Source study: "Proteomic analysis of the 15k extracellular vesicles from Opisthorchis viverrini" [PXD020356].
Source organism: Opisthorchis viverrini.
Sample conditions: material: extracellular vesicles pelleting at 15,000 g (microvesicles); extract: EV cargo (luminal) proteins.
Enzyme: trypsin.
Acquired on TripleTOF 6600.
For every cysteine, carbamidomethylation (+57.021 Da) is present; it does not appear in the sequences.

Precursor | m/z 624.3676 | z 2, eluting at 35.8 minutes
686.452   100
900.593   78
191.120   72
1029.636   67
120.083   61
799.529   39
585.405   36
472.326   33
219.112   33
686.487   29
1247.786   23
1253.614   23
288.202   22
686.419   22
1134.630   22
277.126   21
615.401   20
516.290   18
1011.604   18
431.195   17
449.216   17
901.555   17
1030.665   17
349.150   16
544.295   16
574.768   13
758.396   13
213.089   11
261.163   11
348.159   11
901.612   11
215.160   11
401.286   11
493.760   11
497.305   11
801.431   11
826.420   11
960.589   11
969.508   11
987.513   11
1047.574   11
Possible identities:
1. AFETLTLAILR [firm]
PTMs: none | Elemental formula: C58H98N14O16 | Theoretical neutral mass: 1246.7285 Da | Error: -6.3 ppm | Share of listed intensity explained: 60% | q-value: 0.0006 | Protein match: Ras-related protein Rab-13 (T265_00020, A0A075ADF1) | Organism: Opisthorchis viverrini | Order not fixed by the main ion series: A1-F2, L10-R11
Ion assignments: 686.45 is y6, 900.59 is y8, 191.12 is a2, 1029.64 is y9, 120.08 is imm. F, 799.53 is y7, 585.41 is y5, 472.33 is y4, 219.11 is b2, 288.20 is y2, 1011.60 is y9-H2O, 431.20 is b4-H2O, 758.40 is b7-H2O, 348.16 is b3, 401.29 is y3